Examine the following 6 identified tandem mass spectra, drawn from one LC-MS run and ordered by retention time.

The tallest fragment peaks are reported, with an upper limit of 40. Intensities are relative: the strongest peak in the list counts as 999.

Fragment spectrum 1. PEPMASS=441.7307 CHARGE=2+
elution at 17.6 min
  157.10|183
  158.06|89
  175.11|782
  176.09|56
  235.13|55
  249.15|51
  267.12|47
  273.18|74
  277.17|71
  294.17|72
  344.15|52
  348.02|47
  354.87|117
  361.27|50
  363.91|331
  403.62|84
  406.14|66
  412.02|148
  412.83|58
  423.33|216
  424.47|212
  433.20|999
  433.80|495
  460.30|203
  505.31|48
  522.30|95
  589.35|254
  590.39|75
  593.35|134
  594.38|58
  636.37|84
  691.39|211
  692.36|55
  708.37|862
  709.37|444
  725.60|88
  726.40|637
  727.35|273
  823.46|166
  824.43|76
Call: RHEVADR - 0.99
Modified residues: none
Ions assigned:
y1-H2O+ 157.10
y1+ 175.11
y2-NH3+ 273.18
b2-NH3+ 277.17
b2+ 294.17
y3-NH3+ 344.15
b6++ or y6-H2O++ 354.87
y3+ 361.27
y6++ 363.91
b3-NH3+ 406.14
b3+ 423.33
parent-H2O++ 433.20
y4+ 460.30
b4-NH3+ 505.31
b4+ 522.30
y5+ 589.35
y5+ M+1 590.39
b5+ 593.35
b5+ M+1 594.38
b6-NH3+ 691.39
b6-NH3+ M+1 692.36
b6+ 708.37
b6+ M+1 709.37
y6+ 726.40
y6+ M+1 727.35

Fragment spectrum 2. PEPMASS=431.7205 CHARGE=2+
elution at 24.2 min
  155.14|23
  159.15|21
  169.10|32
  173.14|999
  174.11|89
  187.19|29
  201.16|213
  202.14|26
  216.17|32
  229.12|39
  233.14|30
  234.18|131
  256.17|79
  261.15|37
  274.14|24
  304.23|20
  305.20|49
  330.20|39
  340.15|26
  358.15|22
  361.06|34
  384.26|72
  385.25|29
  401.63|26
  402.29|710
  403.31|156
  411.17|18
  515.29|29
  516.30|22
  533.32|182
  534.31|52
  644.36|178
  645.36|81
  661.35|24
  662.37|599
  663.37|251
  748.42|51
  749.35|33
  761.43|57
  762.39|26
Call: TVEMPASK - 0.99
Modified residues: none
Ions assigned:
a2+ 173.14
b2+ 201.16
y2-H2O+ 216.17
y2+ 234.18
y3+ 305.20
b3+ 330.20
y4-H2O+ 384.26
y4+ 402.29
y4+ M+1 403.31
y5-H2O+ 515.29
y5+ 533.32
y5+ M+1 534.31
y6-H2O+ 644.36
y6+ 662.37
y6+ M+1 663.37
y7+ 761.43
y7+ M+1 762.39

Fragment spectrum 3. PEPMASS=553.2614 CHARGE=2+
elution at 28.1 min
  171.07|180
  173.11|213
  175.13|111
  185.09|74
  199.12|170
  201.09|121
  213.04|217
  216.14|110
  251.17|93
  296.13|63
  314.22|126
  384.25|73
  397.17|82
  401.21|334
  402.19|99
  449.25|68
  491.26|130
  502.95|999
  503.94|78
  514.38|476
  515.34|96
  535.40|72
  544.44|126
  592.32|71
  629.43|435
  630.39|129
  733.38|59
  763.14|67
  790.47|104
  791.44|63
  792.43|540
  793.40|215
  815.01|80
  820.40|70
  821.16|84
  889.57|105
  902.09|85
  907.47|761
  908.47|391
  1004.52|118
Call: TPDYDLPER - 0.99
Modified residues: none
Ions assigned:
a2+ 171.07
y1+ 175.13
b2+ 199.12
b3-H2O+ 296.13
b3+ 314.22
y3-NH3+ 384.25
y3+ 401.21
y3+ M+1 402.19
a4+ 449.25
y8++ 502.95
y4+ 514.38
y4+ M+1 515.34
parent-H2O++ 544.44
b5+ 592.32
y5+ 629.43
y5+ M+1 630.39
y6+ 792.43
y6+ M+1 793.40
y7+ 907.47
y7+ M+1 908.47
y8+ 1004.52

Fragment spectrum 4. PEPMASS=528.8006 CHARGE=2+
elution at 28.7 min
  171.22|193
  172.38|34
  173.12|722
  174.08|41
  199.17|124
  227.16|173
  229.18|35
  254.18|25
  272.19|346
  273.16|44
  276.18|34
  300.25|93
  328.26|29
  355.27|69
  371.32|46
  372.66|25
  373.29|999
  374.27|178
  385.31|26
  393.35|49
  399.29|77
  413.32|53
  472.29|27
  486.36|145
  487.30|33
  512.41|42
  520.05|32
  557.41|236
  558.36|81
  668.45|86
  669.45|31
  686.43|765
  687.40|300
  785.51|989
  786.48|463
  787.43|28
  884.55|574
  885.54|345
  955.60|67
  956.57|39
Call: TAVVEALPEK - 0.99
Modified residues: none
Ions assigned:
b2+ 173.12
b3-H2O+ 254.18
b3+ 272.19
y2+ 276.18
y3-H2O+ 355.27
b4+ 371.32
y3+ 373.29
y3+ M+1 374.27
y7++ 393.35
a5+ 472.29
y4+ 486.36
y4+ M+1 487.30
parent-H2O++ 520.05
y5+ 557.41
y5+ M+1 558.36
y6-H2O+ 668.45
y6+ 686.43
y6+ M+1 687.40
y7+ 785.51
y7+ M+1 786.48
y8+ 884.55
y8+ M+1 885.54
y9+ 955.60
y9+ M+1 956.57

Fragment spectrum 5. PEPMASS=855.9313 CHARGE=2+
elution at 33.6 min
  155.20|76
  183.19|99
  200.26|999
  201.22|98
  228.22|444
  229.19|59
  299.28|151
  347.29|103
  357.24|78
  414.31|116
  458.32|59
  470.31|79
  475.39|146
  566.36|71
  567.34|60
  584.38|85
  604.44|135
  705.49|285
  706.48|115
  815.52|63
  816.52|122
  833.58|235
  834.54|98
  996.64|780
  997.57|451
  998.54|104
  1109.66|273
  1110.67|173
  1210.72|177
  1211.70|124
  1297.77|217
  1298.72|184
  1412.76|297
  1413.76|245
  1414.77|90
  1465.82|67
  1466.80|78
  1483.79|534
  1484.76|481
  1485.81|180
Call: NIADSTIYQTEQSLK - 0.99
Modified residues: none
Ions assigned:
a2+ 200.26
b2+ 228.22
b3+ 299.28
y3+ 347.29
b4+ 414.31
y4-NH3+ 458.32
y4+ 475.39
b6-H2O+ 584.38
y5+ 604.44
y6+ 705.49
y6+ M+1 706.48
y7-H2O+ 815.52
y7-NH3+ 816.52
y7+ 833.58
y7+ M+1 834.54
y8+ 996.64
y8+ M+1 997.57
y9+ 1109.66
y9+ M+1 1110.67
y10+ 1210.72
y10+ M+1 1211.70
y11+ 1297.77
y11+ M+1 1298.72
y12+ 1412.76
y12+ M+1 1413.76
y13-H2O+ 1465.82
y13-NH3+ 1466.80
y13+ 1483.79
y13+ M+1 1484.76

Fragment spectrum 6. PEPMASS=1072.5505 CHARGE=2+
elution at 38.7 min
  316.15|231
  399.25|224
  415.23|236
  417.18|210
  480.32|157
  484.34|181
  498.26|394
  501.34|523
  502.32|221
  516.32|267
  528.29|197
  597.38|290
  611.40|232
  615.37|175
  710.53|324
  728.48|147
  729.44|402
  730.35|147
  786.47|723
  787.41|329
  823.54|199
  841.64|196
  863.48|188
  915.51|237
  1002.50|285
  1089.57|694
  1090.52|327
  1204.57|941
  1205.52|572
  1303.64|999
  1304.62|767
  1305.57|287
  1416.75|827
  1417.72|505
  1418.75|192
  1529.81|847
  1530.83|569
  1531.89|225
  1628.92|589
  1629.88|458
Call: TVDTVVLLVDSSEGPMPQTR - 0.99
Modified residues: none
Ions assigned:
b3+ 316.15
b4-H2O+ 399.25
b4+ 417.18
y4-NH3+ 484.34
b5-H2O+ 498.26
y4+ 501.34
y4+ M+1 502.32
b5+ 516.32
b6-H2O+ 597.38
b6+ 615.37
b7-H2O+ 710.53
b7+ 728.48
y6+ 729.44
y6+ M+1 730.35
y7+ 786.47
y7+ M+1 787.41
b8-H2O+ 823.54
b8+ 841.64
y8+ 915.51
y9+ 1002.50
y10+ 1089.57
y10+ M+1 1090.52
y11+ 1204.57
y11+ M+1 1205.52
y12+ 1303.64
y12+ M+1 1304.62
y13+ 1416.75
y13+ M+1 1417.72
y14+ 1529.81
y14+ M+1 1530.83
y15+ 1628.92
y15+ M+1 1629.88

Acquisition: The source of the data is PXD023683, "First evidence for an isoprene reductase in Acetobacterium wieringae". The sample: organism: enrichment culture (Acetobacterium wieringae and Comamonas sp.); material: cells; medium: H2/bicarbonate minimal medium; treatment: isoprene; time: 10 days. The proteins underwent trypsin digestion. Fragmentation: HCD; instrument: Orbitrap Fusion Lumos. Fragment m/z values are accurate only to about 0.5.